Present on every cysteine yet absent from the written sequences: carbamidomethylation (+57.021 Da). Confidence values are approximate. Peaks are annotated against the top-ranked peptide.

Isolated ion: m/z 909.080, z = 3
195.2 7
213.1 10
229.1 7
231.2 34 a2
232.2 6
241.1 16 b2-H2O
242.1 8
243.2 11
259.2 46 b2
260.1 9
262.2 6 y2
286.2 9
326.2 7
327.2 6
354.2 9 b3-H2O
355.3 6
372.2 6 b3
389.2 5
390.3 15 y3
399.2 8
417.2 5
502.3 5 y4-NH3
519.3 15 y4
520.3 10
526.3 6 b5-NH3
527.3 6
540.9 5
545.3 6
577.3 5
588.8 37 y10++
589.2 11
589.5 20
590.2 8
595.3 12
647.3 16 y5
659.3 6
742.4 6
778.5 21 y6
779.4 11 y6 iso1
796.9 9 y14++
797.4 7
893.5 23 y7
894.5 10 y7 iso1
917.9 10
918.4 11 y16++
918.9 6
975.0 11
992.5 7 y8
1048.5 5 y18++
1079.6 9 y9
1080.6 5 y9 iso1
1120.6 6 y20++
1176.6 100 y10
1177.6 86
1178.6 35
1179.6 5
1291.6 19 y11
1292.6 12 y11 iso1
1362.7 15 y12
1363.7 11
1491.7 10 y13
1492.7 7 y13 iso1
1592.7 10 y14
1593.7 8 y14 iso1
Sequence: EELNGSFLN(deam)QTEADPSVDMKEQSR
Estimated probability: 0.70
Competing matches: EELNGSFLNQ(deam)TEADPSVDMKEQSR (confidence 0.15); EELN(deam)GSFLNQTEADPSVDMKEQSR (confidence 0.10)
Same sequence; the site is what is uncertain.

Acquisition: Sample species: Mus musculus. The sample: strain: embryonic stem cells; material: nuclear extract; genotype: FLAG-BMAL1 expressing; treatment: anti-FLAG immunoprecipitation; extract: anti-FLAG pull-down, on-bead tryptic digest. Proteins were cut into peptides with trypsin. Acquired on LTQ Orbitrap with HCD. MS2 resolution: low (0.5 m/z tolerance).